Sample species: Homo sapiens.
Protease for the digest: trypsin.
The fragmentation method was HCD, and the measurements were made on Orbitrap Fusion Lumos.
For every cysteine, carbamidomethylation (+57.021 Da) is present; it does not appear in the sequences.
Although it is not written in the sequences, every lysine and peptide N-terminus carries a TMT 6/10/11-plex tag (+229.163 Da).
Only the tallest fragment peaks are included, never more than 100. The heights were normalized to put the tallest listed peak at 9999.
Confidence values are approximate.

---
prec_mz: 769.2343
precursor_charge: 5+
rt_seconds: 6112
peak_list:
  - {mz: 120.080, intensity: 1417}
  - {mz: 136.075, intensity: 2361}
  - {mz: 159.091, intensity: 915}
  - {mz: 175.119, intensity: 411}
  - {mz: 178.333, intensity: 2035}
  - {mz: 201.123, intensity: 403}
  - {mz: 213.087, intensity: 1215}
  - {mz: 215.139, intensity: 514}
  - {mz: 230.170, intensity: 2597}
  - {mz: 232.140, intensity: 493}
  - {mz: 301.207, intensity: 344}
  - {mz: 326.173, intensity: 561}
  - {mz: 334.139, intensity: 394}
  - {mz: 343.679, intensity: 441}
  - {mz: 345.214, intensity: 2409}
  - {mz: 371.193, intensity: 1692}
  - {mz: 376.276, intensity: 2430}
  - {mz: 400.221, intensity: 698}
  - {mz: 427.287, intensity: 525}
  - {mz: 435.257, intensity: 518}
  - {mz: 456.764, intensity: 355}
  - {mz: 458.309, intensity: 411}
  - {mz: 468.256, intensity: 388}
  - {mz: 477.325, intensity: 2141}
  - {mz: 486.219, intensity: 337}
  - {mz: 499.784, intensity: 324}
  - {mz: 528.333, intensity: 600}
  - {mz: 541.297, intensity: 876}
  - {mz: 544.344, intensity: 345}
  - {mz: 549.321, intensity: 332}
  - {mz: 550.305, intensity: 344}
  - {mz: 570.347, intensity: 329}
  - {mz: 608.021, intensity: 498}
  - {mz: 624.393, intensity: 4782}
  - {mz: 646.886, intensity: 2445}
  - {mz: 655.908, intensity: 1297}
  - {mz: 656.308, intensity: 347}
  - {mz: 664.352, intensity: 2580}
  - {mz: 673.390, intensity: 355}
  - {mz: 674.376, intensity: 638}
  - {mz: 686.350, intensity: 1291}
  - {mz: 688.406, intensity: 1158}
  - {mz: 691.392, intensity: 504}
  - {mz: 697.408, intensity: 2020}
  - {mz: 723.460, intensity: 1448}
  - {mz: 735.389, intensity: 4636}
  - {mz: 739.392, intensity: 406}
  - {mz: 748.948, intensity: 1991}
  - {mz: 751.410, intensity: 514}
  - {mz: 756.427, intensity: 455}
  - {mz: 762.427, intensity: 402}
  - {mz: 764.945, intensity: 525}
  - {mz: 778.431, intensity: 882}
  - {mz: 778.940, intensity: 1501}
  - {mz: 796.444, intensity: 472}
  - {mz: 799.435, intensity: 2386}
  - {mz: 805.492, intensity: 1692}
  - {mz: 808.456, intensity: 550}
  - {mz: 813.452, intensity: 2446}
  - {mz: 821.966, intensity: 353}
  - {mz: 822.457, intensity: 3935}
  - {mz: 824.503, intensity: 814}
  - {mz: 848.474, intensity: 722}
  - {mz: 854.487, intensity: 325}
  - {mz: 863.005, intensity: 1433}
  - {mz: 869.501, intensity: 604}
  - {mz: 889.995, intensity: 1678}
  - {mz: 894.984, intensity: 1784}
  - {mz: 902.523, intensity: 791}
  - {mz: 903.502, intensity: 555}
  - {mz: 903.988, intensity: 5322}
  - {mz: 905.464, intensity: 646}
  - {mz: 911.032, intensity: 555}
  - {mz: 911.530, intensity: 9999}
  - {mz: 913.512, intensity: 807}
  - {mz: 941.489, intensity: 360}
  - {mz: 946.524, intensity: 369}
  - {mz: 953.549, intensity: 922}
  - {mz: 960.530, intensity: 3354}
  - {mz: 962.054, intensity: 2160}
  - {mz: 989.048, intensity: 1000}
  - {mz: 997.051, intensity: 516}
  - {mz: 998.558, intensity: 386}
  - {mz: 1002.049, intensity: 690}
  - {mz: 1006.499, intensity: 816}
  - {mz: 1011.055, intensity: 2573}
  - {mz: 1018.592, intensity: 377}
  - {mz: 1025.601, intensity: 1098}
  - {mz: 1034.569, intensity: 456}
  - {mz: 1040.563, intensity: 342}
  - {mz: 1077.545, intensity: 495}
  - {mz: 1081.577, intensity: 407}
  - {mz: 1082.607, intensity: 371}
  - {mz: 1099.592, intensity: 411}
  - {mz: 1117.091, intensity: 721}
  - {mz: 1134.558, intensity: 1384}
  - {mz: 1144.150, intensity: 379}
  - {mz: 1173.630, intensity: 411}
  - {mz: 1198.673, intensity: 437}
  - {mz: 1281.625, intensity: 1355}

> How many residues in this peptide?
Number of residues: 25.

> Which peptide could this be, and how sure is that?
1. ATFDAISKTYSYLTPDLWKETVFTK	99%

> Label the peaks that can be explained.
y1: 376.276
y2: 477.325
y3: 624.393
y4: 723.460
y5: 824.503
y6: 953.549
y7 2+: 655.908
y8 2+: 748.948
y9 2+: 805.492
y10 2+: 863.005
y11 2+: 911.530
y11 3+: 608.021
y12 2+: 962.054
y13 2+: 1018.592
b1: 301.207
b3: 549.321
b4: 664.352
b5: 735.389
b6: 848.474
b8 2+: 646.886
b9 2+: 697.408
b10 2+: 778.940
b11 2+: 822.457
b12 2+: 903.988
b13 2+: 960.530
b14 2+: 1011.055
b16 2+: 1117.091
b17 2+: 1173.630
b21 3+: 1040.563
y10-NH3 2+: 854.487
y11-H2O 2+: 902.523
b9-H2O 2+: 688.406
b11-H2O 2+: 813.452
b12-H2O 2+: 894.984
b14-H2O 2+: 1002.049
internal-IS: 201.123
internal-PD: 213.087
internal-LT: 215.139
internal-PDL: 326.173
internal-FDA: 334.139
internal-WK: 544.344
internal-WKE: 673.390
internal-PDLWKE: 998.558
F immonium: 120.080
Y immonium: 136.075
W immonium: 159.091
tag ion: 230.170

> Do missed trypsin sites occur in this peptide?
missed=2; after K8 and K19.

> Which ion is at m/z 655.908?
m/z 655.908, ion y7 2+, the last 7 residues (KETVFTK), charge 2+.